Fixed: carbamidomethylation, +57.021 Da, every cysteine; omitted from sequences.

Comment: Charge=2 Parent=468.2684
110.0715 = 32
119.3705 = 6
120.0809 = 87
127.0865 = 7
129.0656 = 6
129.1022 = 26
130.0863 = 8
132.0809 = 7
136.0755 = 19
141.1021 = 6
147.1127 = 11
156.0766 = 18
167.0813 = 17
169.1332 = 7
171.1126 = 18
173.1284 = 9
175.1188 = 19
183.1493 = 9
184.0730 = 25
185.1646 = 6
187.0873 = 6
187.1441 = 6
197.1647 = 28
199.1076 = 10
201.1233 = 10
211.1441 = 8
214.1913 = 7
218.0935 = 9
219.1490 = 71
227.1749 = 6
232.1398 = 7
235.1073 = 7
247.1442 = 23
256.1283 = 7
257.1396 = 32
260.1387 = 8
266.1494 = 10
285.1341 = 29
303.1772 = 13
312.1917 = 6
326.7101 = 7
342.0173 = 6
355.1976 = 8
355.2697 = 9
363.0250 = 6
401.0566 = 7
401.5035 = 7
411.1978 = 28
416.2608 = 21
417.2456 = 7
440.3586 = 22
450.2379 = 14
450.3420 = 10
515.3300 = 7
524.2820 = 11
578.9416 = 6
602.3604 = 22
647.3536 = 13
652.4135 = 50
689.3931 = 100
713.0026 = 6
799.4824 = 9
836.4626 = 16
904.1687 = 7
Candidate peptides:
- VFSSVLAGR, 0.99
PTMs: none
Molecular formula: C42H70N12O12
Calculated monoisotopic mass: 934.5236 Da
Matched intensity: 37%
Bonds covered: 8 of 8
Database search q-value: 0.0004
Neutral mass: 934.522 Da
Order taken from the database: none
Identified fragments: 175.1188 (y1) | 232.1398 (y2) | 303.1772 (y3) | 416.2608 (y4) | 515.3300 (y5) | 602.3604 (y6) | 689.3931 (y7) | 836.4626 (y8) | 247.1442 (b2) | 219.1490 (a2) | 120.0809 (immonium F)

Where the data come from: Source organism: Phaffia rhodozyma. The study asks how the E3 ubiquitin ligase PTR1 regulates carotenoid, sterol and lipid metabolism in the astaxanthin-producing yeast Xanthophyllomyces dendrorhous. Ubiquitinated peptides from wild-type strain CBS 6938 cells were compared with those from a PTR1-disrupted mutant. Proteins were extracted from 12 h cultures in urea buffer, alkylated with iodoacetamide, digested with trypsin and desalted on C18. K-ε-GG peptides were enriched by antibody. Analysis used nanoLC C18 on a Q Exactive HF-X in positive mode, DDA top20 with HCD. Recorded for this sample: strain: CBS 6938; material: cells; time: 12 h culture; extract: K-ε-GG ubiquitin remnant peptide enrichment. Proteolytic enzyme: trypsin. Which instrument and fragmentation? Q Exactive HF-X and HCD.